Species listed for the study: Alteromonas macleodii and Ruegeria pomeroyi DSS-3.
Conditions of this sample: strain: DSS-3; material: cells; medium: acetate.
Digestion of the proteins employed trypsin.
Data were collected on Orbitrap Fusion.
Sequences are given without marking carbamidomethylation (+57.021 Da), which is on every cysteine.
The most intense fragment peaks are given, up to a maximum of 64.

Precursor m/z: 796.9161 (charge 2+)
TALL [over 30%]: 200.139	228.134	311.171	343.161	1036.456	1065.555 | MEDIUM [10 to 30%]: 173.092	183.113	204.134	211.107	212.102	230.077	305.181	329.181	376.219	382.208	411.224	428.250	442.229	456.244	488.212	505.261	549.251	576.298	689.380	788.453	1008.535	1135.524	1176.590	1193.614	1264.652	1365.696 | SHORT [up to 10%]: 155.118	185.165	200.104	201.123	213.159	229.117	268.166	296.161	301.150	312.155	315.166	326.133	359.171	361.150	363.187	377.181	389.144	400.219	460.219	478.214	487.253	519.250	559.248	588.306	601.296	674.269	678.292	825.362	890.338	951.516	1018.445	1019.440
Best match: NLTAQGGYVLAEATGK (confidence 99%)
Theoretical neutral mass: 1591.8206 Da | Explained intensity: 58% | Cleavages seen: 13 of 15 | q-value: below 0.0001 | Neutral mass: 1591.818 Da
Fragment ions: internal TA 173.09; internal VL-CO 185.17; internal AQ 200.10; a2 200.14; y2 204.13; b2-NH3 211.11; internal VL 213.16; b2 228.13; internal TAQ 301.15; y3 305.18; b3-H2O 311.17; b3-NH3 312.16; b3 329.18; y4 376.22; internal GGYV 377.18; b4-H2O 382.21; b4 400.22; y5-H2O 487.25; y5 505.26; y6 576.30; y12-H2O²⁺ 588.31; y7 689.38; y8 788.45; y9 951.52; y10 1008.54; y11 1065.56; y12-NH3 1176.59; y12 1193.61; y13 1264.65; y14 1365.70
Likely interfering peptide: INDIVPNFEADTDK, 2+, precursor 795.88. Ions: b3 343.16; y3 363.19; b4 456.24; y4 478.21; y5 549.25; y6 678.29; y7 825.36; y9 1036.46; y10 1135.52